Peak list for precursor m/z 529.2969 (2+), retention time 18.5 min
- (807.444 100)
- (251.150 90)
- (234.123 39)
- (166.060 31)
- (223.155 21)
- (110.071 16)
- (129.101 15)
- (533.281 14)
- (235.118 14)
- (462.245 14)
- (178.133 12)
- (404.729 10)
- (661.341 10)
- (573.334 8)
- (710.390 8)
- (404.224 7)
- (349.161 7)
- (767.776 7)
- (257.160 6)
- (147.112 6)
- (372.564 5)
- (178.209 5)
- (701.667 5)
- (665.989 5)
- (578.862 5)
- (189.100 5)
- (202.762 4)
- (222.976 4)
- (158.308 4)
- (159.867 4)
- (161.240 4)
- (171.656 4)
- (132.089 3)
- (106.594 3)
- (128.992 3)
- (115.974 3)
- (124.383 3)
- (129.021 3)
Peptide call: LHPHNIAQK
Estimated probability: 99%
Alternative assignments: nothing close
Molecular formula: C47H76N16O12; Monoisotopic mass: 1056.5829 Da; Error: -3.4 ppm; Share of listed intensity explained: 66%; Cleavages seen: 4 of 8; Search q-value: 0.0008; Protein: Helicase ATP-binding domain-containing protein (Fjoh_2695, A5FGG0); Protein's organism: Flavobacterium johnsoniae; Residues whose order the peaks leave open: L1-H2, N5-Q8
Explained peaks:
  110.07 imm H
  129.10 y1-18
  147.11 y1
  223.16 a2
  235.12 internal HP
  251.15 b2
  257.16 y2-18
  349.16 internal PHN
  404.22 y7^2
  462.25 internal PHNI
  533.28 internal PHNIA
  573.33 y5
  661.34 internal PHNIAQ
  710.39 y6
  807.44 y7

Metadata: The analysed material came from Flavobacterium johnsoniae UW101. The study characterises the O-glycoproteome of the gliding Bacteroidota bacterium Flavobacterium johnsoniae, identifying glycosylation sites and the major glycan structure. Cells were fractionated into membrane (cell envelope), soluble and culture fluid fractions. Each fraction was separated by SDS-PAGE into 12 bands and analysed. Sample details: strain: UW101; extract: SDS-PAGE gel bands, trypsin digest. Protein digestion was performed with trypsin. These spectra were measured on Orbitrap Fusion Lumos.